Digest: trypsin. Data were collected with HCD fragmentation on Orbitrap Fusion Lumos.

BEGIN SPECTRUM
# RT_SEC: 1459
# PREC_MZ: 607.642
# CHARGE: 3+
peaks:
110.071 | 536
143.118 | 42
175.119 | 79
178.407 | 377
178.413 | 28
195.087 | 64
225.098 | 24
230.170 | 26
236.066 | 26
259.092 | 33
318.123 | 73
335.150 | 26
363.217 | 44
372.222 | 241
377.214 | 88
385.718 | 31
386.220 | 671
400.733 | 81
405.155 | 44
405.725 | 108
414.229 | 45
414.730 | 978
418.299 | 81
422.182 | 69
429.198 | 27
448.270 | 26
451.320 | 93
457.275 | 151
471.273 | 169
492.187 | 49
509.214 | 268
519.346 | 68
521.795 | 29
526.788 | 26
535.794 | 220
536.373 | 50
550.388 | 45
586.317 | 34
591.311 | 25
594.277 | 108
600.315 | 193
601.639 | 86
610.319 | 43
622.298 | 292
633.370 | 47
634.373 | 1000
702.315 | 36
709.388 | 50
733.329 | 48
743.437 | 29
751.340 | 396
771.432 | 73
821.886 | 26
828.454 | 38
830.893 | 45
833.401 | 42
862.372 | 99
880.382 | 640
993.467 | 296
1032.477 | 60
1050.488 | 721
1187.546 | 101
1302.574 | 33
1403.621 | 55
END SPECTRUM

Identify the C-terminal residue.
Arginine, R.

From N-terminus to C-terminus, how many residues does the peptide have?
It has 13 residues.

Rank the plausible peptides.
[+304.2071]-LTDHGLEEISSC[+57.0215]R
Confidence: 0.99
Alternatives: nothing close

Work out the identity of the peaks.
{"immonium H": 110.07, "y1": 175.12, "internal-HG": 195.09, "internal-EE": 259.09, "y2-NH3": 318.12, "y2": 335.15, "b4-H2O++": 377.21, "b4++": 386.22, "y3-NH3": 405.16, "b5-H2O++": 405.73, "b5++": 414.73, "b1": 418.30, "y3": 422.18, "internal-GLEE": 429.20, "b6++": 471.27, "y4-NH3": 492.19, "y4": 509.21, "b2": 519.35, "b7-H2O++": 526.79, "b7++": 535.79, "b8-H2O++": 591.31, "y10++": 594.28, "b8++": 600.32, "prec-H2O+++": 601.64, "y5": 622.30, "b3": 634.37, "y12++": 702.32, "y6-H2O": 733.33, "a4": 743.44, "y6": 751.34, "b4": 771.43, "b5": 828.45, "y7-H2O": 862.37, "y7": 880.38, "y8": 993.47, "y9-H2O": 1032.48, "y9": 1050.49, "y10": 1187.55, "y11": 1302.57, "y12": 1403.62}

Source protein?
STAM-binding protein (STAMBP, O95630), residues 379 to 391.

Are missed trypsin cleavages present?
No.

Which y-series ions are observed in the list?
y1, y2, y3, y4, y5, y6, y7, y8, y9, y10, y11 and y12.

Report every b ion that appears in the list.
b1, b2, b3, b4, b5, b6, b7 and b8.